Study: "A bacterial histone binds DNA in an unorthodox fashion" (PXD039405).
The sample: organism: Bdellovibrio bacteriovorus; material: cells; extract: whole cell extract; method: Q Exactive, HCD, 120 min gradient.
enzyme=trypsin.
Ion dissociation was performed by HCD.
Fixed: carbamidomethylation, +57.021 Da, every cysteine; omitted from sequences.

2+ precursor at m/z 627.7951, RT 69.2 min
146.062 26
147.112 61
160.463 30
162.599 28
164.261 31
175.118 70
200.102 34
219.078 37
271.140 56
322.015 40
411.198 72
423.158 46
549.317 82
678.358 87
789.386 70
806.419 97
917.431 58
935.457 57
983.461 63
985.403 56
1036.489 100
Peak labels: {"y1": 175.118, "b2": 219.078, "y4": 549.317, "y5": 678.358, "y6-NH3": 789.386, "y6": 806.419, "y7-H2O": 917.431, "y7": 935.457, "y8": 1036.489}
Ranked matches:
* MSTEQENFIR: 99%
Mods: none | Elemental formula: C52H83N15O19S | Error: +3.7 ppm | Share of listed intensity explained: 55% | Bond coverage: 6 of 9 | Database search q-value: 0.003 | Organism: Bdellovibrio bacteriovorus | Observed mass: 1253.576 Da | Peptide ends: one end was not made by the enzyme | Order taken from the database: M1-S2, N7-I9